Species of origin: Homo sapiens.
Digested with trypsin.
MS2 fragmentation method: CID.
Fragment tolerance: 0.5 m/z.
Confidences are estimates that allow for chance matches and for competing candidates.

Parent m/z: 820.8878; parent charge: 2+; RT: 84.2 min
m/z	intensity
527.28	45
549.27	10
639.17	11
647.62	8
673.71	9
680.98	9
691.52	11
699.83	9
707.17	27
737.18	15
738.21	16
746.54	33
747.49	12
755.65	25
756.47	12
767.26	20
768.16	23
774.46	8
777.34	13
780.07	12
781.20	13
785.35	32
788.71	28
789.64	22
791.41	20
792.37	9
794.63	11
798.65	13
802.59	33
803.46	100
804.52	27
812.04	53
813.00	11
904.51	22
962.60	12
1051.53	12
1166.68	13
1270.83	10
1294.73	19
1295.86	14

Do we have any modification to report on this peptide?
Yes. The peptide carries the following: oxidation on M10.

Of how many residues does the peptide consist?
16 residues in total.

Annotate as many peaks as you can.
737.18 = y7+ | 549.27 = b5+ | 791.41 = b8+ | 904.51 = b9+ | 1051.53 = b10+ | 1166.68 = b11+ | 1294.73 = b13+ | 691.52 = b14++ | 774.46 = b8-NH3+ | 812.04 = parent-H2O++ | 792.37 = b8+ isotope | 1295.86 = b13+ isotope

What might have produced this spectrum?
YRGTAGNALM(+15.99)DGASQL
Probability correct: 99%

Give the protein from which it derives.
Fibrinogen beta chain (FGB, P02675), residues 375 to 390.

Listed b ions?
b5, b8, b9, b10, b11, b13 and b14.

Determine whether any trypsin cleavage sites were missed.
1, namely after R2.